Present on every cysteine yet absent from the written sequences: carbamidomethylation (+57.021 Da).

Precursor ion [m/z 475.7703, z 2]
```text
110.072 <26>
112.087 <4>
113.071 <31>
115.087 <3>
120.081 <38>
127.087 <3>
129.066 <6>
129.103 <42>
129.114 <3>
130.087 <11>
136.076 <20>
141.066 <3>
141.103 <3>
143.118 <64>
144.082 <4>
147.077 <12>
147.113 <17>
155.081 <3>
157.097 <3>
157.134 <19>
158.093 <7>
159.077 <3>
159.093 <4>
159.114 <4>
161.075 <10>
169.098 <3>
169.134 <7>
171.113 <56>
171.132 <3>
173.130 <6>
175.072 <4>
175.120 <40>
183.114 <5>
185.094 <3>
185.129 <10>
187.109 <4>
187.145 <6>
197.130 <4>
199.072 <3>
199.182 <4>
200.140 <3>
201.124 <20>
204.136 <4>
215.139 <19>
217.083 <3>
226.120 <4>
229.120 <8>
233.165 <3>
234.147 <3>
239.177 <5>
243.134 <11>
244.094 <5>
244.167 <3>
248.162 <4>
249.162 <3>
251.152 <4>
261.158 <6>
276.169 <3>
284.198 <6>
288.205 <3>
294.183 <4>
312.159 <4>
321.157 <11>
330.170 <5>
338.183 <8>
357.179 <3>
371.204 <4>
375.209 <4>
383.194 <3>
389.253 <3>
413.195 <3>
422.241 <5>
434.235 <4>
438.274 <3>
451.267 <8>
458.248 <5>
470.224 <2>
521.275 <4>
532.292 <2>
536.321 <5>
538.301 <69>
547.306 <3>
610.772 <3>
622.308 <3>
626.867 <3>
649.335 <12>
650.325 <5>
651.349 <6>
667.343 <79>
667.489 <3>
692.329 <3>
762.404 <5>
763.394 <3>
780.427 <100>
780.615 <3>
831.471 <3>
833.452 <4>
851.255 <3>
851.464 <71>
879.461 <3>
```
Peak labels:
ion	m/z
immonium R-NH3	112.09
immonium R	129.11
immonium Y	136.08
a2	143.12
internal-AL-CO	157.13
y1-NH3	158.09
b2	171.11
internal-SL-CO	173.13
y1	175.12
internal-SL-H2O	183.11
internal-AL	185.13
internal-ES-H2O	199.07
internal-SL	201.12
internal-LE-CO	215.14
internal-ES	217.08
internal-LE	243.13
b3	284.20
internal-LES-H2O	312.16
y2-NH3	321.16
internal-LES	330.17
y2	338.18
y3	451.27
y4-NH3	521.28
y4	538.30
y5-H2O	649.34
y5	667.34
y6-NH3	763.39
y6	780.43
y7-H2O	833.45
y7	851.46
Sequence: VALESLYR [0.99]
Modified residues: none
Calculated mass: 949.5233 Da
Error: +2.9 ppm
Matched intensity: 62%
Observed mass: 949.526 Da

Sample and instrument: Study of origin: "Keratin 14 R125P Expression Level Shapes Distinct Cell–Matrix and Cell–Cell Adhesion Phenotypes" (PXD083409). The sample was prepared from Homo sapiens. Sample conditions: material: integrin adhesion complexes from keratinocytes; time: 72 h culture; extract: DTBP-crosslinked integrin adhesion complex isolation, in-gel trypsin digestion. The digest was prepared with trypsin. Acquisition was done on Q Exactive HF.